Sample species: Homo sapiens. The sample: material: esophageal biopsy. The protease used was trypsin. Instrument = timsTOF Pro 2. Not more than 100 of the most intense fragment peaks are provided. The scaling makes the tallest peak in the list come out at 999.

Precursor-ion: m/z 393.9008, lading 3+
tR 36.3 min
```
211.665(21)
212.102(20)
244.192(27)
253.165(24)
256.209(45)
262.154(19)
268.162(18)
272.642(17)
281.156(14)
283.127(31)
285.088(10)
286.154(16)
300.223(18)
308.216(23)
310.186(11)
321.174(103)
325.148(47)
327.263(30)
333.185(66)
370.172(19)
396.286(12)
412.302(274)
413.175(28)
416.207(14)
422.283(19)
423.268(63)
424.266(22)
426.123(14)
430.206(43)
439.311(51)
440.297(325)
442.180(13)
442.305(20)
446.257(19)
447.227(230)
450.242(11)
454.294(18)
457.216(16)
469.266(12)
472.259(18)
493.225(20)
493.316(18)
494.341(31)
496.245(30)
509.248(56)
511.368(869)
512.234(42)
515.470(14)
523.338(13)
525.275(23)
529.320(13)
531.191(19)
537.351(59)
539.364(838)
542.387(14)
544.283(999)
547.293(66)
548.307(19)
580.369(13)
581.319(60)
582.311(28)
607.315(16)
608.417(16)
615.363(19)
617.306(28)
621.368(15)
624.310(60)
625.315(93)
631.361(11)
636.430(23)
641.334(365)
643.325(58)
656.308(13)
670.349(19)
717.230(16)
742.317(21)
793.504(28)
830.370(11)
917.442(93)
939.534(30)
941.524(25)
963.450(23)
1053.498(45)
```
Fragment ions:
262.154	y2
333.185	y3
447.227	y4
544.283	y5
272.642	y5++
641.334	y6
321.174	y6++
440.297	b4
539.364	b5
636.430	b6
424.266	b8++
430.206	y4-NH3
624.310	y6-NH3
253.165	b2-NH3
310.186	b3-NH3
422.283	b4-H2O
423.268	b4-NH3
412.302	a4
511.368	a5
212.102	internal PN
370.172	internal PNAS
ID: IRGLVPPNASR, 99%
Molecular formula: C51H90N18O14 | Precursor mass error: -6.6 ppm | Share of listed intensity explained: 73% | Neutral mass: 1178.681 Da | Residues the ladder does not order: I1-L4, S10-R11